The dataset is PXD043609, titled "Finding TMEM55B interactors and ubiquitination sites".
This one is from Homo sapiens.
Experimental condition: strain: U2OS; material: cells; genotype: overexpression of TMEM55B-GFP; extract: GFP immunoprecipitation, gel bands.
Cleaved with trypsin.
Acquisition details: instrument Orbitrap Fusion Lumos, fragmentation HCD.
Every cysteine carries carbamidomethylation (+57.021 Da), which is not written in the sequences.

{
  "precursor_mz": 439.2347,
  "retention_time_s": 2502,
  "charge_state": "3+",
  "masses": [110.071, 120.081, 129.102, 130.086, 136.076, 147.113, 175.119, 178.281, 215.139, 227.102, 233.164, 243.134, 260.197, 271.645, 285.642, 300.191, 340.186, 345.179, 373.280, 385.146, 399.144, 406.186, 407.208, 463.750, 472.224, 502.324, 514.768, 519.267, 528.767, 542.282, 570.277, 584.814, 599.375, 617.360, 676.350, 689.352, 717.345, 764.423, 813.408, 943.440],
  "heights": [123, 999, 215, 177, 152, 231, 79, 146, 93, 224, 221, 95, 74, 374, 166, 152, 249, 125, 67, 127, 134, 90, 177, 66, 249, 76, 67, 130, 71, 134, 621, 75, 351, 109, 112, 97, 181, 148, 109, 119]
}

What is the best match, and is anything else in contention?
FLEIHGETIEK [98%]

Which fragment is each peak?
120.08	imm. F
147.11	y1
233.16	a2
129.10	y1-18
130.09	y1-17
407.21	y7^2
519.27	y9-18^2
110.07	imm. H
676.35	y6
813.41	y7
584.81	y10^2
463.75	y8^2

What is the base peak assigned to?
For m/z 120.081, the assignment is imm. F: the immonium ion of phenylalanine.

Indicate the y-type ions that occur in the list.
y1, y6, y7, y8 and y10.

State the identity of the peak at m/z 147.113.
The ion observed at m/z 147.113 is y1. It represents the last residue (K), charge 1+.

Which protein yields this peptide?
Ganglioside-induced differentiation-associated protein 2 (GDAP2, Q9NXN4), residues 192 to 202.